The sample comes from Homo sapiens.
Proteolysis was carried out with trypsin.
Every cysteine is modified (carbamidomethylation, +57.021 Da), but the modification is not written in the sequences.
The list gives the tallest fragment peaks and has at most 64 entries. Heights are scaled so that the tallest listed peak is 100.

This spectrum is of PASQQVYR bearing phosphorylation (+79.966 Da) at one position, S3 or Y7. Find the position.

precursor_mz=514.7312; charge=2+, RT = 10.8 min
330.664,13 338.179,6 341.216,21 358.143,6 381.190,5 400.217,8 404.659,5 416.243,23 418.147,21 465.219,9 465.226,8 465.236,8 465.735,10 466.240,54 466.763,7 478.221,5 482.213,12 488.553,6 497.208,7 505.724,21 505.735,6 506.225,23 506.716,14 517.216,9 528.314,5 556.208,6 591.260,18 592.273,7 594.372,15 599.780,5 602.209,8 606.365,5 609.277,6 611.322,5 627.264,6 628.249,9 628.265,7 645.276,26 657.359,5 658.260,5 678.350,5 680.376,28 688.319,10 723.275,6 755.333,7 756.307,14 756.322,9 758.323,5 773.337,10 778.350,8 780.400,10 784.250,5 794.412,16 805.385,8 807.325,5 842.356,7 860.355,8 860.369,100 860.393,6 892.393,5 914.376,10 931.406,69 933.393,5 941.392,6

Evidence: y2 at 418.147, y4 at 645.276 and y5 at 773.337. Fits Y7. Does not fit S3. The peptide is PASQQVY(ph)R; the site is Y7.

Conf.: very high
Ions assigned: 418.147 -> y2, 505.724 -> precursor-18^2+, 506.225 -> precursor-17^2+, 517.216 -> y3, 611.322 -> b6, 627.264 -> y4-18, 628.249 -> y4-17, 645.276 -> y4, 756.307 -> y5-17, 773.337 -> y5, 842.356 -> y6-18, 860.369 -> y6, 914.376 -> y7-17, 931.406 -> y7